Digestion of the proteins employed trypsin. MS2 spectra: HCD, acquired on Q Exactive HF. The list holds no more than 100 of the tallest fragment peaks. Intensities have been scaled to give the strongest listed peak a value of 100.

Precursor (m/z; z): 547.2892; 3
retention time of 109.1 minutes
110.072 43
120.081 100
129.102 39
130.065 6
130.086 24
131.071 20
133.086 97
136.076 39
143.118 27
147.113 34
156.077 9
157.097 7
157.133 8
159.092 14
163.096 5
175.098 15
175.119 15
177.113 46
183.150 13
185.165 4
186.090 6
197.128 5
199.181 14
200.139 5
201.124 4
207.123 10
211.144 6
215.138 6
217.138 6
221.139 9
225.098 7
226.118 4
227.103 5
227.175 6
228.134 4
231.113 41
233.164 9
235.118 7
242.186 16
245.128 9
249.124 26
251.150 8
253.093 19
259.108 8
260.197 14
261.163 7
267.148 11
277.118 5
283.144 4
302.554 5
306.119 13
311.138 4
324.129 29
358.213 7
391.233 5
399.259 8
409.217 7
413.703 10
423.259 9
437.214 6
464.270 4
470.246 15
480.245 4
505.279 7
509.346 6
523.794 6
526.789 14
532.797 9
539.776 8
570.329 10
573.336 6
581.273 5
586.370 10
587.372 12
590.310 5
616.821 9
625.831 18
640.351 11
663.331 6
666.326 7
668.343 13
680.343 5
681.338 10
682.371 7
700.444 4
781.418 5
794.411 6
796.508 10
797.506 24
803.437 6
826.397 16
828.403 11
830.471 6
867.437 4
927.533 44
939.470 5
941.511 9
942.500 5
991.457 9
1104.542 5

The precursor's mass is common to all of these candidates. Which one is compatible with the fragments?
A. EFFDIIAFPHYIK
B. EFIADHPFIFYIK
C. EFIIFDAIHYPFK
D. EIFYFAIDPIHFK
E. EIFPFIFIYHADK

B (EFIADHPFIFYIK). How many b and y ions does each candidate match? 5 for A, 12 for B, 5 for C, 2 for D and 2 for E.

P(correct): 99%
Peak identities: 110.07: Imm-H; 120.08: Imm-F; 129.10: y1-H2O; 130.09: y1-NH3; 136.08: Imm-Y; 147.11: y1; 242.19: y2-H2O; 249.12: a2; 259.11: b2-H2O; 260.20: y2; 277.12: b2; 324.13: int ADH; 358.21: int PFI; 423.26: y3; 437.21: int IADH; 464.27: y7^2; 505.28: int PFIF; 532.80: y8^2; 570.33: y4; 590.31: y9^2; 616.82: y10-H2O^2; 625.83: y10^2; 668.34: int PFIFY; 682.37: y11^2; 830.47: y6; 927.53: y7